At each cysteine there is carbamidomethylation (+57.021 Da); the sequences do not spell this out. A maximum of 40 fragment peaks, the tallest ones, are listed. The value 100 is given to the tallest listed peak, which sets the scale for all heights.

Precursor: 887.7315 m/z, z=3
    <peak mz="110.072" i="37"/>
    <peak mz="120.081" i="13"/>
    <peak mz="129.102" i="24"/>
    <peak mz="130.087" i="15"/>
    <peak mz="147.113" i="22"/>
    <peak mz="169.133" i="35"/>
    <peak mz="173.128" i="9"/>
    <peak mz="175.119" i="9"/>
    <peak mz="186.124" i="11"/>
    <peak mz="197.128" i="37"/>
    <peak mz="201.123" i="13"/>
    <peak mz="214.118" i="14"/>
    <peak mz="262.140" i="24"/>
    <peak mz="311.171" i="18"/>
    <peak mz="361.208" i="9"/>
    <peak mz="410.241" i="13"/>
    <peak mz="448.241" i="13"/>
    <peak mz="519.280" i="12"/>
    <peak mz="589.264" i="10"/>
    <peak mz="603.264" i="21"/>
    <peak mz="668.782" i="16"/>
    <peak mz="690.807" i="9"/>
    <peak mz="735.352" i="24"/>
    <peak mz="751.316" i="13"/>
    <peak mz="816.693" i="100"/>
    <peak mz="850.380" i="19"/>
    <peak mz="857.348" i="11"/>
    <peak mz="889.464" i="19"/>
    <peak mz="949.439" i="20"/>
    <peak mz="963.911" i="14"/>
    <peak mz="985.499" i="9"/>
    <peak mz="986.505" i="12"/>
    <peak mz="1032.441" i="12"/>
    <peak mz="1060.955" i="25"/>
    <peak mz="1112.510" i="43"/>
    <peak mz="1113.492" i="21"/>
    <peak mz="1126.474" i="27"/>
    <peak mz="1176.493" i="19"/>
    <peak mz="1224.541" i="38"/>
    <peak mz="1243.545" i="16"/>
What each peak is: 147.113 (y1 +K), 262.140 (y2 +D), 361.208 (y3 +V), 448.241 (y4 +S), 519.280 (y5 +A), 850.380 (y8 +DSE), 949.439 (y9 +V), 1112.510 (y10 +Y), 1243.545 (y11 +M), 690.807 (y12++ +H), 1032.441 (y18++), 1060.955 (y19++ +G), 1126.474 (y20++ +M), 1224.541 (y22++ +PV), 816.693 (y22+++), 214.118 (b2 +[+43.0058]-GI), 311.171 (b3 +P), 410.241 (b4 +V), 735.352 (b7 +MGH), 963.911 (b17++), 129.102 (y1-H2O), 130.087 (y1-NH3), 186.124 (a2), 169.133 (internal PV-CO), 197.128 (internal PV), 110.072 (immonium H)
Possible identities:
1. [+43.0058]-GIPVMGHSEGICHMYVDSEASVDK	confident, 99%
Calculated mass: 2660.1669 Da; Mass error: +2.2 ppm; Share of listed intensity explained: 76%; Cleavages seen: 17 of 23; Protein: Delta-1-pyrroline-5-carboxylate synthase (ALDH18A1, P54886); Organism: Homo sapiens; Order not shown by the fragments: G1-I2, S8-C12, S18-E19

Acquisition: This one is from Homo sapiens. Sample details: material: cell line; strain: KURAMOCHI. Digestion protease: trypsin. The technique used to fragment the peptides was HCD.